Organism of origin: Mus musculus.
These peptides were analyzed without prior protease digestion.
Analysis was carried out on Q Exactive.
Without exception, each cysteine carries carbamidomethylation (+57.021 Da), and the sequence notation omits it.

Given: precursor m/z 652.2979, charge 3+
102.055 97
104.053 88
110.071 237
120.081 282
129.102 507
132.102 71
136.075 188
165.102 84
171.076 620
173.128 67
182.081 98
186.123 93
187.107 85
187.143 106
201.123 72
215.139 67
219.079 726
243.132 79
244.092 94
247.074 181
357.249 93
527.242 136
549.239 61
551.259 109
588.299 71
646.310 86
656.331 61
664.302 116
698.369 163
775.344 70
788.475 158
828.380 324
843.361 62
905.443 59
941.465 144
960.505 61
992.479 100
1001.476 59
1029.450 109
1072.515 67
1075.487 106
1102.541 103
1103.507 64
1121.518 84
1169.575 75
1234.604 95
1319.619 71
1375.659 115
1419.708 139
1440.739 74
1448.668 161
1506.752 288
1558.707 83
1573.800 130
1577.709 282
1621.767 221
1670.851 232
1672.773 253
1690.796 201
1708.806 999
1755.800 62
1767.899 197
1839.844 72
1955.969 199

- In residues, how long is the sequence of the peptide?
  It has 17 residues.

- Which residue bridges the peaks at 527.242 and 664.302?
  Gap 137.060: histidine (H), residue mass 137.059.

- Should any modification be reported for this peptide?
  No, none.

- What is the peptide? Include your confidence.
  DMSDSGKLESLQHHEEL
Confidence in the match: confident

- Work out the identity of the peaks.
  102.055: imm. E; 104.053: imm. M; 110.071: imm. H; 132.102: y1; 219.079: a2; 243.132: y2-H2O; 247.074: b2; 527.242: y4; 664.302: y5; 905.443: y7; 992.479: y8; 1103.507: y9-H2O; 1121.518: y9; 1234.604: y10; 1419.708: y12; 1506.752: y13; 1621.767: y14; 1690.796: y15-H2O; 1708.806: y15; 1839.844: y16
Looks chimeric with: GMPPPLRGGPGGPGGPGGPMGR/3 at m/z 652.66, with 960.505: b10; 1573.800: y18; 1670.851: y19; 1767.899: y20